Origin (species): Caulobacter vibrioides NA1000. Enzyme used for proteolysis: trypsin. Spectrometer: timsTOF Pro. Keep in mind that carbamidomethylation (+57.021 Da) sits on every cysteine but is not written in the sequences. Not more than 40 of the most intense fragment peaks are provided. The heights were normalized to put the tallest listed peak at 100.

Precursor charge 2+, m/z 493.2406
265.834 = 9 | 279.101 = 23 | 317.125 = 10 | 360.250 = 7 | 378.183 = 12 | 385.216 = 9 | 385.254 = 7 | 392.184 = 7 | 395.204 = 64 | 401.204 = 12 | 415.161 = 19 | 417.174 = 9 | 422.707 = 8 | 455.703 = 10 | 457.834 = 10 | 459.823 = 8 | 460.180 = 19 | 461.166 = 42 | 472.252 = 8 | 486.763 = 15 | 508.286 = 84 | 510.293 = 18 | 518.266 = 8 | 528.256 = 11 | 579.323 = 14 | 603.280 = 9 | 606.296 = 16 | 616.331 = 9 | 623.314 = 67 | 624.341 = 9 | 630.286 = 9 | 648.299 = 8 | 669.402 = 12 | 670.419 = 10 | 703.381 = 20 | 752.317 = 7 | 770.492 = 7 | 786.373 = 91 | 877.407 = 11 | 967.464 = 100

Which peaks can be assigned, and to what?
395.204 is y3, 508.286 is y4, 623.314 is y5, 786.373 is y6, 648.299 is b6, 460.180 is b4-H2O, 461.166 is b4-NH3, 630.286 is b6-H2O, 392.184 is internal YDL

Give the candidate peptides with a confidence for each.
#1 QAYDLGYR, 99%

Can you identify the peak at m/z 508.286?
Identity of m/z 508.286: y4 - the last 4 residues (LGYR), charge 1+.

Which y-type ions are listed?
y3, y4, y5 and y6.

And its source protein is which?
TonB-dependent receptor (CCNA_00210, A0A0H3C4Q2), residues 598 to 605.